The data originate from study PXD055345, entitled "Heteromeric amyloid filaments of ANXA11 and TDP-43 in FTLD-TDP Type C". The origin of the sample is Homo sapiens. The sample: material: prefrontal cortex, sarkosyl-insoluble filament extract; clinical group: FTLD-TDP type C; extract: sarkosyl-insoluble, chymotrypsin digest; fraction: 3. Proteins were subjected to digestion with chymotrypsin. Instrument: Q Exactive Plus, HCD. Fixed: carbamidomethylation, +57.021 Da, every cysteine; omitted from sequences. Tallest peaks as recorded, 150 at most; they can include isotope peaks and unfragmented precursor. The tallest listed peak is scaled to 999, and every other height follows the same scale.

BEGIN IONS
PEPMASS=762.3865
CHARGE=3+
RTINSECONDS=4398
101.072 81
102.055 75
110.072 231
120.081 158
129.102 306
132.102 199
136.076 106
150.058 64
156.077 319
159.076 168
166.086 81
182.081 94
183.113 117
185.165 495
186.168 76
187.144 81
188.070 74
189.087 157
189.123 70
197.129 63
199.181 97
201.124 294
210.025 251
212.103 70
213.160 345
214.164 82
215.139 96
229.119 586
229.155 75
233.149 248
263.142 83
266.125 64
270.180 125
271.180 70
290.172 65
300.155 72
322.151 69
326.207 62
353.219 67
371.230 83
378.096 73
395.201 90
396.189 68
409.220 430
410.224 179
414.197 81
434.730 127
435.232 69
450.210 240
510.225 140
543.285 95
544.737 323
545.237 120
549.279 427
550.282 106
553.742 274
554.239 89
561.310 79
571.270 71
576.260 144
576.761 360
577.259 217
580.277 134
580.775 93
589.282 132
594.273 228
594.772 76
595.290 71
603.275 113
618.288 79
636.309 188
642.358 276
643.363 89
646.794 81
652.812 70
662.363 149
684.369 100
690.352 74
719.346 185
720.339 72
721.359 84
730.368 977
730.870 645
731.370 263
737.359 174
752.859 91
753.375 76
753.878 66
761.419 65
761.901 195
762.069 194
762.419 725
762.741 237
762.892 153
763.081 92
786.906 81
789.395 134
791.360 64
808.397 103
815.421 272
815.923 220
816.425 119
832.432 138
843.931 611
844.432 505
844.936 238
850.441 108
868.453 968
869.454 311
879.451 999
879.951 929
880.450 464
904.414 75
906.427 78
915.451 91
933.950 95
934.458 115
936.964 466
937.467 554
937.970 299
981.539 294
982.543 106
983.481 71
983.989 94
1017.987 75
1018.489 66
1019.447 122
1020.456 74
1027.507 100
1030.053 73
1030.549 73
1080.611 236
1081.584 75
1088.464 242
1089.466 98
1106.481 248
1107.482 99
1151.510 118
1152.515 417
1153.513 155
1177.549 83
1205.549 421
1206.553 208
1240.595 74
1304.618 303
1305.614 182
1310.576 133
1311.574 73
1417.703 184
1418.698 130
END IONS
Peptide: LRDSAVM[Oxidation]DDSVVIPSHQVSTL
Confidence: confident
Formula: C96H161N27O35S
Precursor error: +0.3 ppm
Share of listed intensity explained: 33%
From protein: Ankyrin-2 (ANK2, Q01484)
Observed mass: 2284.138 Da
Order not fixed by the main ion series: L1-A5, P14-S15, H16-Q17
Identified fragments:
m/z 101.072: Imm-Q
m/z 110.072: Imm-H
m/z 132.102: y1
m/z 215.139: y2-H2O
m/z 233.149: y2
m/z 263.142: b5-H2O++
m/z 322.151: int PSH
m/z 378.096: int M[Oxidation]DD
m/z 395.201: b7++
m/z 434.730: y8++
m/z 435.232: int IPSH
m/z 450.210: int PSHQ
m/z 510.225: b9++
m/z 543.285: b5
m/z 544.737: b10-H2O++
m/z 545.237: b10-H2O++ M+1
m/z 549.279: int PSHQV
m/z 550.282: int PSHQV M+1
m/z 553.742: b10++
m/z 554.239: b10++ M+1
m/z 594.273: b11-H2O++
m/z 594.772: b11-H2O++ M+1
m/z 603.275: b11++
m/z 636.309: int PSHQVS
m/z 642.358: b6
m/z 643.363: b6 M+1
m/z 652.812: b12++
m/z 684.369: y6
m/z 789.395: b7
m/z 850.441: y8-H2O
m/z 868.453: y8
m/z 869.454: y8 M+1
m/z 904.414: b8
m/z 933.950: b17++
m/z 934.458: b17++ M+1
m/z 981.539: y9
m/z 982.543: y9 M+1
m/z 983.481: b18++
m/z 983.989: b18++ M+1
m/z 1019.447: b9
m/z 1020.456: b9 M+1
m/z 1080.611: y10
m/z 1088.464: b10-H2O
m/z 1089.466: b10-H2O M+1
m/z 1106.481: b10
m/z 1107.482: b10 M+1
m/z 1177.549: a11
m/z 1205.549: b11
m/z 1206.553: b11 M+1
m/z 1304.618: b12
m/z 1305.614: b12 M+1
m/z 1417.703: b13
m/z 1418.698: b13 M+1